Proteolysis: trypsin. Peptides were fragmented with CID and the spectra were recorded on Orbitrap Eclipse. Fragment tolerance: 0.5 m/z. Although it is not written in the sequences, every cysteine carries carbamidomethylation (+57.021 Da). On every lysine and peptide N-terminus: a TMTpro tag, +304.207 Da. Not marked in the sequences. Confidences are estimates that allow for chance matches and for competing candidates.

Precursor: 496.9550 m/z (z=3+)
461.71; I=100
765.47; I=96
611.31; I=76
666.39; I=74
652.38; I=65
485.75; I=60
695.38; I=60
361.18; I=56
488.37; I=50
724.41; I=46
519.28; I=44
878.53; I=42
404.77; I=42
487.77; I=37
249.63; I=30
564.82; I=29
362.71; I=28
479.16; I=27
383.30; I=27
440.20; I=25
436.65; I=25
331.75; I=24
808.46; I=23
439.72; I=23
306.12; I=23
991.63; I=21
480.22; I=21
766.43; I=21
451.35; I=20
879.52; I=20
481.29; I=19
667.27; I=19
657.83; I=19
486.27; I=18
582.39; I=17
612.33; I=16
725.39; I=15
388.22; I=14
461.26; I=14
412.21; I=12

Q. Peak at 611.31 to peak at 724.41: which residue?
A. The gap is 113.10, which matches leucine or isoleucine (L/I), residue mass 113.08.

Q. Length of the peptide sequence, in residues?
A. Peptide length = 10 residues.

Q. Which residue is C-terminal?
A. The residue is arginine (R).

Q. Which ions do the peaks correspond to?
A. 249.63 (y4 2+), 306.12 (y5 2+), 361.18 (y3), 362.71 (y6 2+ or y9 3+), 383.30 (b4 2+), 412.21 (y7 2+), 440.20 (b5 2+), 485.75 (y8 2+), 519.28 (b2), 564.82 (b7 2+), 611.31 (y5), 612.33 (y5 iso1), 657.83 (b9 2+), 666.39 (b3), 667.27 (b3 iso1), 724.41 (y6), 725.39 (y6 iso1), 765.47 (b4), 766.43 (b4 iso1), 878.53 (b5), 879.52 (b5 iso1), 991.63 (b6)

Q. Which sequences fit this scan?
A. VDFVLLHGER (confidence 0.99)

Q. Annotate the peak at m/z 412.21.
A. The peak at m/z 412.21 comes from y7 2+, that is, the last 7 residues (VLLHGER), charge 2+.